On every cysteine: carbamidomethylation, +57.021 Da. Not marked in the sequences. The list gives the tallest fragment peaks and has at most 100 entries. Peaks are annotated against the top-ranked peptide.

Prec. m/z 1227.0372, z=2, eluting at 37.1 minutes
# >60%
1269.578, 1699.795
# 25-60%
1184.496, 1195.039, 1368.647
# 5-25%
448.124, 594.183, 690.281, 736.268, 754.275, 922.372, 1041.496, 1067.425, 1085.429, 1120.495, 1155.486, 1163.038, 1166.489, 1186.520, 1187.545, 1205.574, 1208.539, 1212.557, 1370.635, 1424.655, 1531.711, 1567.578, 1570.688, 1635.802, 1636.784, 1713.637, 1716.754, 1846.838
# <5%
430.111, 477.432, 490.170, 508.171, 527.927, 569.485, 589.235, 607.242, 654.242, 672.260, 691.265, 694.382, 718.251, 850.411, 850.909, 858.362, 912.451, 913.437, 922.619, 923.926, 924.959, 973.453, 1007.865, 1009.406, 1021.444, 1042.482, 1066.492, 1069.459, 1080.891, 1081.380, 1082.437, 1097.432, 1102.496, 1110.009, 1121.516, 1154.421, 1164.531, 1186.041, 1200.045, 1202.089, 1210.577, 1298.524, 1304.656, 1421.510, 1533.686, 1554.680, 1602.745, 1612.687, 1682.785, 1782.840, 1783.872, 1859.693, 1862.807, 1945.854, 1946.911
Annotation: 912.451 y_7, 1041.496 y_8 +E, 1212.557 y_10 +GN, 1269.578 y_11 +G, 1368.647 y_12 +V, 1531.711 y_13 +Y, 1602.745 y_14 +A, 1699.795 y_15 +P, 850.411 y_15++, 1846.838 y_16 +M[+15.9949], 923.926 y_16++, 973.453 y_17++ +V, 1066.492 y_19++ +AD, 1110.009 y_20++ +S, 508.171 b_5, 607.242 b_6 +V, 754.275 b_7 +M[+15.9949], 922.372 b_9 +PA, 1085.429 b_10 +Y, 1184.496 b_11 +V, 1682.785 y_15-NH3, 1782.840 y_16-CH4SO, 589.235 b_6-H2O, 690.281 b_7-CH4SO, 736.268 b_7-H2O, 858.362 b_9-CH4SO, 1067.425 b_10-H2O, 1120.495 b_11-CH4SO, 1166.489 b_11-H2O, 1195.039 prec-CH4SO++, 850.909 y_15++ iso1
Assignment: M[+15.9949]SSADVM[+15.9949]PAYVGGNETMEQYLK, 0.99
Modified residues: oxidation on M1 and oxidation on M7 | Chemical formula: C103H161N25O38S3 | Theoretical neutral mass: 2452.0596 Da | Precursor mass error: +0.1 ppm | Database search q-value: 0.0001 | From protein: Cytochrome C biogenesis protein (CTM50_07110, A0A2D3NDR3) | Residues: 177-198 | Measured neutral mass: 2452.060 Da | Order taken from the database: M1-S2, A4-D5, G13-N14, T16-K22

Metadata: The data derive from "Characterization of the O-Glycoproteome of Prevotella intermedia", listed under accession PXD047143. Source species: Prevotella intermedia ATCC 25611 = DSM 20706. Experimental condition: strain: ATCC 25611. Digest: trypsin. Spectrometer: Orbitrap Fusion Lumos.